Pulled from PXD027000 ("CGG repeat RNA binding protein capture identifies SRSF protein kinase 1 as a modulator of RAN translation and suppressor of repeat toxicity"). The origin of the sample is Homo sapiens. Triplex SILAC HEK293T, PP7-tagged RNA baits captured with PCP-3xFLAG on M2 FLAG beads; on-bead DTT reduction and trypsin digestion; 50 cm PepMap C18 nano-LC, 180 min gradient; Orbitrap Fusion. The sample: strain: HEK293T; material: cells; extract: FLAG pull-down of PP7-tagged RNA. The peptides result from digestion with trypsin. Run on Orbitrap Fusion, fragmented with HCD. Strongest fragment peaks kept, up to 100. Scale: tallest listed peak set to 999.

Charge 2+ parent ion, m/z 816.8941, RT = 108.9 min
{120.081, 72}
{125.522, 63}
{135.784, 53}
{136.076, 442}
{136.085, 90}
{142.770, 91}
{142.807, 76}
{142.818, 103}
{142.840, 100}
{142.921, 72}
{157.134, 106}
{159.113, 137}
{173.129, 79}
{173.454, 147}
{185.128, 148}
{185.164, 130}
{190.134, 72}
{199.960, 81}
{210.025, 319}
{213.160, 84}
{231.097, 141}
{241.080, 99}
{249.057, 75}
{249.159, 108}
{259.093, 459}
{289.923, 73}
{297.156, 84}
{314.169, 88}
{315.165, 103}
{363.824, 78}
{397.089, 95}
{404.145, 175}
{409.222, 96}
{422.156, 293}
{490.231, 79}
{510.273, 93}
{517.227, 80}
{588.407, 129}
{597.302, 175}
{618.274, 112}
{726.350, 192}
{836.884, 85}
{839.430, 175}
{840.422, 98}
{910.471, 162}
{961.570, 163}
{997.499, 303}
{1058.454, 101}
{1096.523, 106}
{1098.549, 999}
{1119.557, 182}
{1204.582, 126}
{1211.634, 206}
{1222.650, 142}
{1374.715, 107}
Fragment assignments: 136.076 -> imm(Y), 157.134 -> int(AL-CO), 185.128 -> int(AL), 231.097 -> a2, 241.080 -> b2-H2O, 259.093 -> b2, 314.169 -> int(ALE), 404.145 -> b3-H2O, 409.222 -> y3, 422.156 -> b3, 510.273 -> y4, 517.227 -> b4-H2O, 597.302 -> y5, 618.274 -> b5-H2O, 726.350 -> y6, 839.430 -> y7, 910.471 -> y8, 997.499 -> y9, 1098.549 -> y10, 1211.634 -> y11, 1374.715 -> y12
What it could be:
1. EEYITSALESTEEK[Label:2H(4)] | 99%
Mods: a SILAC label on K14 | Chemical formula: C69H105[2H]4N15O30 | Theoretical neutral mass: 1631.7716 Da | Intensity explained: 56% | Bonds covered: 10 of 13 | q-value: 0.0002 | Protein match: Kinesin-like protein KIF11 (KIF11, P52732) | Species: Homo sapiens | Order not shown by the fragments: E12-K14